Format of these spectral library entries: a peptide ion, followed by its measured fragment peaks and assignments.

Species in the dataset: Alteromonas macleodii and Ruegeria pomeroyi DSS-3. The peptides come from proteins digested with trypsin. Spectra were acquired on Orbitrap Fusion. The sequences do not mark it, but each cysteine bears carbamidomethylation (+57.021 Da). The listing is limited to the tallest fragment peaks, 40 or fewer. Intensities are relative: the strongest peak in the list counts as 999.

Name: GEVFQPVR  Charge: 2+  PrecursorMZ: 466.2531
[155.118, 167] | [159.076, 498] a2
[171.113, 341] | [175.119, 541] y1
[185.165, 219] | [186.087, 121]
[187.071, 807] b2 | [197.128, 140]
[199.180, 756] | [201.123, 196]
[203.121, 120] | [218.150, 463]
[219.149, 205] | [227.175, 162]
[228.134, 137] | [229.117, 171]
[258.144, 154] a3 | [286.139, 188] b3
[316.113, 229] | [333.177, 261]
[354.213, 261] y3-NH3 | [371.239, 865] y3
[373.201, 194] | [421.255, 145]
[461.235, 250] | [462.223, 120]
[481.288, 151] y4-H2O | [482.273, 182] y4-NH3
[499.298, 410] y4 | [533.256, 519]
[574.319, 170] | [633.335, 324]
[646.366, 999] y5 | [648.276, 608]
[685.350, 158] | [703.364, 444]
[704.369, 532] | [717.388, 281]
[745.434, 455] y6 | [761.366, 661]
Posterior probability: 0.99